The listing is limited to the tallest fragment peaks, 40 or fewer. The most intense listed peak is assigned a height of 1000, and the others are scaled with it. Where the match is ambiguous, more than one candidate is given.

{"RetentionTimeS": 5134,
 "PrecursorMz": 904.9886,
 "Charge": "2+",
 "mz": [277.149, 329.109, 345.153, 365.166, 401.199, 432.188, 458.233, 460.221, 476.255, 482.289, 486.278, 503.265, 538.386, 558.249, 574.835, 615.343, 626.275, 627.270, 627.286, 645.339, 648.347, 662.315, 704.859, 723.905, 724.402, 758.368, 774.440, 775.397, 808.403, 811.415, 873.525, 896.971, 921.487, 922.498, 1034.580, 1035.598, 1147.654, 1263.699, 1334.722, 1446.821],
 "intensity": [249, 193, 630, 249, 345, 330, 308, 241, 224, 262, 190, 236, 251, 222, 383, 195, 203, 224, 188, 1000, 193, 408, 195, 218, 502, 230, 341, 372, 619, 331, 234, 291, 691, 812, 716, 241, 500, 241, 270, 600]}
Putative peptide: NFTLADILLYYGLHR (near certain)
Chemical formula: C86H129N21O22
Theoretical neutral mass: 1807.9621 Da
Precursor mass error: +0.3 ppm
Share of listed intensity explained: 50%
Protein: Eukaryotic translation elongation factor 1 epsilon-1 (EEF1E1, O43324)
Location: 112-126
Neutral mass: 1807.963 Da
Specificity: one end was not made by the enzyme
Order not shown by the fragments: N1-F2, A5-D6, G12-R15
Matched peaks: b3-H2O = 345.153, b4-H2O = 458.233, b4 = 476.255, y4 = 482.289, y5 = 645.339, b6 = 662.315, y12++ = 723.905, b7-NH3 = 758.368, y13++ = 774.440, b7 = 775.397, y6 = 808.403, y7 = 921.487, y8 = 1034.580, y9 = 1147.654, y12 = 1446.821

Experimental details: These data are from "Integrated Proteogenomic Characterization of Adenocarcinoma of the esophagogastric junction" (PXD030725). The sample comes from Homo sapiens. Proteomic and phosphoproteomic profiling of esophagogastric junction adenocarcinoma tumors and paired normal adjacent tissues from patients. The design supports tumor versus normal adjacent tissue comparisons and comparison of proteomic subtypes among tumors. The sample: material: esophagogastric junction tissue. Protein digestion was performed with trypsin. For these measurements the instrument was autoflex.